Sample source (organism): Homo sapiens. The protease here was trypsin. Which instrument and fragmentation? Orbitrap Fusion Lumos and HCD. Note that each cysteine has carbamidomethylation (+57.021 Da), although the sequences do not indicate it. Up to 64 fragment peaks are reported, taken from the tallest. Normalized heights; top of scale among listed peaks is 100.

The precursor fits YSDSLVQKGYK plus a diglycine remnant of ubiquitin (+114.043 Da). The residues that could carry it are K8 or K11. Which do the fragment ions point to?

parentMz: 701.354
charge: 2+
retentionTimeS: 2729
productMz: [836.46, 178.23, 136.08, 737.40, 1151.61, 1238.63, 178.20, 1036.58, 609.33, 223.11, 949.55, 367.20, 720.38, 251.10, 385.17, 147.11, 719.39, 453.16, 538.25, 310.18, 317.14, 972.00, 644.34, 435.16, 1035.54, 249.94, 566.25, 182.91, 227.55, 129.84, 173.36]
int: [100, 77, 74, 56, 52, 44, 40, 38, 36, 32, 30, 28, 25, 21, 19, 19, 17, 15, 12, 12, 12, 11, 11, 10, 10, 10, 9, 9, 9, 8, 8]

The observation of y1 at 147.11, y2 at 310.18 and y3 at 367.20 is consistent with K8 and inconsistent with K11. The answer is K8, corresponding to YSDSLVQK[+114.0429]GYK.

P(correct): 0.99
Assigned peaks:
147.11  y1
310.18  y2
367.20  y3
609.33  y4
737.40  y5
836.46  y6
949.55  y7
1036.58  y8
1151.61  y9
1238.63  y10
251.10  b2
453.16  b4
566.25  b5
720.38  y5-17
435.16  b4-18
538.25  b9-17^2+
223.11  a2
136.08  Y immonium